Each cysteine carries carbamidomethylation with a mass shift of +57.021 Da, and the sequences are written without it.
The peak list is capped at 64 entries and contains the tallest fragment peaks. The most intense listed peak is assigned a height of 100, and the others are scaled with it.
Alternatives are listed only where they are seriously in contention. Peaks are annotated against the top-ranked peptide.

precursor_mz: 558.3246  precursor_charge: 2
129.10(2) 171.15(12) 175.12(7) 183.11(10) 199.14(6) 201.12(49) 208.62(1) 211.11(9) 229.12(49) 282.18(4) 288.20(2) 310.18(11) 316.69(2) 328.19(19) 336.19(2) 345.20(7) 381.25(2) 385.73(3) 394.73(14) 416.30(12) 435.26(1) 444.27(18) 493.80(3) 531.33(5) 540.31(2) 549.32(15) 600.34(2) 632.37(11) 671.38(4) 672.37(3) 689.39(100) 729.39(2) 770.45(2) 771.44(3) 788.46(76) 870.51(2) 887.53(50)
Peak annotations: 171.15 VV-CO internal; 175.12 y(1); 199.14 VV internal; 201.12 a(2); 211.11 b(2)-H2O; 229.12 b(2); 288.20 y(2); 310.18 b(3)-H2O; 316.69 y(5)^2; 328.19 b(3); 336.19 y(6)-H2O^2; 345.20 y(6)^2; 385.73 y(7)-H2O^2; 394.73 y(7)^2; 416.30 y(3); 435.26 y(8)-H2O^2; 444.27 y(8)^2; 493.80 y(9)^2; 531.33 y(4); 549.32 parent-H2O^2; 632.37 y(5); 671.38 y(6)-H2O; 672.37 y(6)-NH3; 689.39 y(6); 770.45 y(7)-H2O; 771.44 y(7)-NH3; 788.46 y(7); 870.51 y(8)-NH3; 887.53 y(8)
Ranked matches:
  EVVVGTDKLR	confident, 99%
PTMs: none
Formula: C48H86N14O16
Calculated monoisotopic mass: 1114.6346 Da
Matched intensity: 95%
Bonds covered: 9 of 9
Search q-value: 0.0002
Protein: Gamma-sarcoglycan (SGCG, Q13326)
Location: 157-166
Protein's organism: Homo sapiens
Observed mass: 1114.635 Da
Stretches of unproven order: none

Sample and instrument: The sample was sourced from Homo sapiens. Proteolysis was carried out with trypsin. Measured on Q Exactive (HCD).